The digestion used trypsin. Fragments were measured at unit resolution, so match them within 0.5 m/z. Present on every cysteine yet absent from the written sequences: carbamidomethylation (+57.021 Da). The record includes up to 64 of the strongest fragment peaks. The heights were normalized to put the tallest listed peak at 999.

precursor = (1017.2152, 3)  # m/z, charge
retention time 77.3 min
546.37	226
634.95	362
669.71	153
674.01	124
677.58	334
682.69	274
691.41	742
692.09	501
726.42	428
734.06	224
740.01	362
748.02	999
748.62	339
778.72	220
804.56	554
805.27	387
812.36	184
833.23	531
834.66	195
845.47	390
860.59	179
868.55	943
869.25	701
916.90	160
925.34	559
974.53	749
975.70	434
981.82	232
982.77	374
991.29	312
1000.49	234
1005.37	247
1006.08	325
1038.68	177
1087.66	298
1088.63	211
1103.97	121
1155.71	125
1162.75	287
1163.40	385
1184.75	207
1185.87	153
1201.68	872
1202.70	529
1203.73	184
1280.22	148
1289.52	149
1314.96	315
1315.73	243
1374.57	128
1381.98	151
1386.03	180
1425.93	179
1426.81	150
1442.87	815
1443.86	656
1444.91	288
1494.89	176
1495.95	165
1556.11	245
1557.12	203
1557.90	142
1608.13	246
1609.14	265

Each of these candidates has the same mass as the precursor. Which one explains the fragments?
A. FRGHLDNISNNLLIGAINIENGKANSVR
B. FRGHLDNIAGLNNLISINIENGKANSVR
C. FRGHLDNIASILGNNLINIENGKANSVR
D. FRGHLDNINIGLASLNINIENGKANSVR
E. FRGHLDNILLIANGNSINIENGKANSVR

Candidate A.

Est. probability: 99%
Interpreted peaks: 546.37 y5, 845.47 y8, 974.53 y9, 1087.66 y10, 1201.68 y11, 1442.87 y14, 778.72 y15^2, 1162.75 y22^2, 726.42 b6, 634.95 b11^2, 691.41 b12^2, 1494.89 b13, 748.02 b13^2, 804.56 b14^2, 833.23 b15^2, 868.55 b16^2, 925.34 b17^2, 1038.68 b19^2, 975.70 y9+i, 1088.63 y10+i, 1202.70 y11+i, 1443.86 y14+i, 1495.95 b13+i